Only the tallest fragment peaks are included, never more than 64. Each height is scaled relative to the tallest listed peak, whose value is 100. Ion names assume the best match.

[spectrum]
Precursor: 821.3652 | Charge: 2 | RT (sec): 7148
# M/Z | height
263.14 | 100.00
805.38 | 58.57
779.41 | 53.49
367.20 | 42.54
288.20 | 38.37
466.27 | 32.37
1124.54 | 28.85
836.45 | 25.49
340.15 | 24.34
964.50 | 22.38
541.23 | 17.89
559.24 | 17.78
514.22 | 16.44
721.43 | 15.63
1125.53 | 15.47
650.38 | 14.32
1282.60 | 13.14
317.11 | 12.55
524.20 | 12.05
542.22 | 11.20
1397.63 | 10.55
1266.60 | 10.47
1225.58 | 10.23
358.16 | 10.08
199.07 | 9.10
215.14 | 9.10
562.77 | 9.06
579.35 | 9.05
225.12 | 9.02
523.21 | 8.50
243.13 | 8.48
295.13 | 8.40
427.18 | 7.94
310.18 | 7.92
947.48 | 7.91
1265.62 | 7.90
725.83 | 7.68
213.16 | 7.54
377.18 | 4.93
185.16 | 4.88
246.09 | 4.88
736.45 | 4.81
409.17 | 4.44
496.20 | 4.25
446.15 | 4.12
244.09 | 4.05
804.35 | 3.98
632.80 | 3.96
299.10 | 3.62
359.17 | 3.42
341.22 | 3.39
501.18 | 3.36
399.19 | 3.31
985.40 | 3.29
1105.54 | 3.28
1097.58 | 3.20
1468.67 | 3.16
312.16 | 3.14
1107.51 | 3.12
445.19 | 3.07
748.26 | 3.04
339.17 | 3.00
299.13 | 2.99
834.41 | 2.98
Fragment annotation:
310.18 → y2
367.20 → y3
466.27 → y4
579.35 → y5
650.38 → y6
721.43 → y7
836.45 → y8
964.50 → y9
1124.54 → y10
562.77 → y10^2
1225.58 → y11
1282.60 → y12
1397.63 → y13
1468.67 → y14
947.48 → y9-NH3
1107.51 → y10-NH3
632.80 → y12-H2O^2
725.83 → y14-H2O^2
244.09 → int ADG
341.22 → int AIVG
Best candidate: (+42.01)-MADGTC(+57.02)QDAAIVGYK - high, 99%
Chemical formula: C68H108N18O25S2
Monoisotopic mass: 1640.7174 Da
Error: -1.0 ppm
Matched intensity: 33%
Bond coverage: 13 of 14
Protein: Profilin-1 (PFN1, P07737)
Residues: 12-26
Taxon: Homo sapiens
Neutral mass: 1640.716 Da

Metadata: The biological source of the sample is Homo sapiens. Recorded for this sample: run type: fraction series; material: cell lysate tryptic digest; method: 2D SCX-RP UHPLC-MS/MS, long gradients; fraction: SCX flow-through. Which fragmentation method? HCD.